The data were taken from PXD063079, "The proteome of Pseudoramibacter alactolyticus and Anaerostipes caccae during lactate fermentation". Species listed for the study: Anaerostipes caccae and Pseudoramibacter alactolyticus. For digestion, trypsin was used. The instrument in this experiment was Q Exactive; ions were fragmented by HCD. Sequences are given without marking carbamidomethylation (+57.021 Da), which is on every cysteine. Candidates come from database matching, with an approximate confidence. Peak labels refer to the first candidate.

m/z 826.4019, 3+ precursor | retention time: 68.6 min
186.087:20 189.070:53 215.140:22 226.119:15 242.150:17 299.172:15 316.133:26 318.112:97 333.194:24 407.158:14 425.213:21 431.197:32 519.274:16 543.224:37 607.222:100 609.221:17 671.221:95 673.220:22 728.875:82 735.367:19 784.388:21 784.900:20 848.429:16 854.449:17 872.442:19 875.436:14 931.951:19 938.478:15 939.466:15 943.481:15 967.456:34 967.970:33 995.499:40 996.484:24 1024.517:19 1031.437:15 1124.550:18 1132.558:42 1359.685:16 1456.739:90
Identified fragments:
318.112: b3
1456.739: y11
728.875: y11++
189.070: b2
1132.558: y8
995.499: y7
431.197: b4
333.194: y2
784.388: y12-H2O++
186.087: internal AN
931.951: y14++
848.429: y6
1359.685: y10
519.274: y3
299.172: internal LAN
407.158: internal NYE
Proposed peptide: GMEILANYEPNLHFISEWWK, almost certain
Modifications: none; Theoretical neutral mass: 2476.1886 Da; Precursor mass error: -1.9 ppm; Matched intensity: 48%; Cleavages seen: 11 of 19; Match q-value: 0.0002; Protein match: Glucose-6-phosphate isomerase (pgi, B0MH85); Organism: Anaerostipes caccae; Residues the ladder does not order: G1-M2, L5-A6, N7-E9, N11-L12, I15-E17, W19-K20